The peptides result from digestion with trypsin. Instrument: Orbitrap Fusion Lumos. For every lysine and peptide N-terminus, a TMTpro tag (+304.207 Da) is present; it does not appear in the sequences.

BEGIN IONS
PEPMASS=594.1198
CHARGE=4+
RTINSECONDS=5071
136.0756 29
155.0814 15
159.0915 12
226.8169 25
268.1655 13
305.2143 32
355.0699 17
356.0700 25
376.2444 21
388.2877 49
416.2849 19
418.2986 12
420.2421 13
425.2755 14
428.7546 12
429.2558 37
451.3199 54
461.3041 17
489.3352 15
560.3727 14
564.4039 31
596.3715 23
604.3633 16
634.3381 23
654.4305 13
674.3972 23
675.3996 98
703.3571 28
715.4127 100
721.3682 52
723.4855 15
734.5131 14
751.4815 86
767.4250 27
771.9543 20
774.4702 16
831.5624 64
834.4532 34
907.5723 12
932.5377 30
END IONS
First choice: DVDSIYKIPGLLK
Match confidence: confident
Modifications: only the fixed ones
Calculated mass: 2372.4501 Da
Error: +0.0 ppm
Explained intensity: 48%
Bond coverage: 9 of 12
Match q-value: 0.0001
Matched peaks:
136.0756 → Imm-Y
155.0814 → int. PG
268.1655 → int. IPG
305.2143 → whole tag
416.2849 → y5++
420.2421 → b1
451.3199 → y1
564.4039 → y2
596.3715 → int. YK
634.3381 → b3
703.3571 → b4-H2O
715.4127 → b7++
721.3682 → b4
734.5131 → y4
771.9543 → b8++
831.5624 → y5
834.4532 → b5